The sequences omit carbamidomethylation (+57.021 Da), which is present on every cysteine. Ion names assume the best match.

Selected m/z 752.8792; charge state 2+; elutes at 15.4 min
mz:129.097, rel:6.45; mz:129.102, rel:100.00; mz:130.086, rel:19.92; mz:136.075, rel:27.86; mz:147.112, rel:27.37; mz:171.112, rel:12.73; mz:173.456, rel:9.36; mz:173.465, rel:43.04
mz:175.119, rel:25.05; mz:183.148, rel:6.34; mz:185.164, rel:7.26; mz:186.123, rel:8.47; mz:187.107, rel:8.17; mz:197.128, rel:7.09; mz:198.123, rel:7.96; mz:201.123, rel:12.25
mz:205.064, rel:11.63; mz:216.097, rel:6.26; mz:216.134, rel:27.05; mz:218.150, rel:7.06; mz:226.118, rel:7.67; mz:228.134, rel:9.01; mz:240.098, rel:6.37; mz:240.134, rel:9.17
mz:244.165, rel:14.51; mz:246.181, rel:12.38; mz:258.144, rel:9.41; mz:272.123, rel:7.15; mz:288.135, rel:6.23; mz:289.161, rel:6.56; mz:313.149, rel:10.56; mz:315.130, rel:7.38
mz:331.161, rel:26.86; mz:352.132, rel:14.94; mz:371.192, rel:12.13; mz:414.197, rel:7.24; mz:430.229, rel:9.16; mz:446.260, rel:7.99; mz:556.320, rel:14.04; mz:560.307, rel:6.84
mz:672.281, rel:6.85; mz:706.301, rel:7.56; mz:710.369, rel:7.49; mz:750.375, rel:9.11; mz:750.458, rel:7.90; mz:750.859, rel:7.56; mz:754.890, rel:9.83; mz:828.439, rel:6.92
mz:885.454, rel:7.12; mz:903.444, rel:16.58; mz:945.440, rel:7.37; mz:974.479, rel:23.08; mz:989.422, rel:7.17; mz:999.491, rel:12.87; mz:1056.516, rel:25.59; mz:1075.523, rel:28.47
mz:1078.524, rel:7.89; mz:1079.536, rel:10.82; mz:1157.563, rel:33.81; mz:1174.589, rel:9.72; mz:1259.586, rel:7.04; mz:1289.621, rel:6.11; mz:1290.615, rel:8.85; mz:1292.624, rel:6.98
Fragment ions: 147.112 is y1 | 246.181 is y2 | 446.260 is y4 | 560.307 is y5 | 903.444 is y8 | 974.479 is y9 | 1075.523 is y10 | 1174.589 is y11 | 1289.621 is y12 | 216.134 is b2 | 331.161 is b3 | 430.229 is b4 | 1259.586 is b12 | 129.102 is y1-H2O | 130.086 is y1-NH3 | 1157.563 is y11-NH3 | 198.123 is b2-H2O | 313.149 is b3-H2O | 315.130 is int. NEA | 414.197 is int. VNEA | 1290.615 is y12 13C
Ranked matches:
- SKDVTADEVNEAVK	99%
Modified residues: none
Formula: C62H105N17O26
Mass error: +1.4 ppm
Bond coverage: 9 of 13
Observed mass: 1503.744 Da
Specificity: one end was not made by the enzyme
Order not fixed by the main ion series: S1-K2, D7-V9, E11-A12

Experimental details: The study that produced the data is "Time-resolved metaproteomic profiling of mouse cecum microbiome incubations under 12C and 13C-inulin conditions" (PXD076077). Proteins were subjected to digestion with trypsin. Spectra were recorded on Orbitrap Fusion using HCD fragmentation.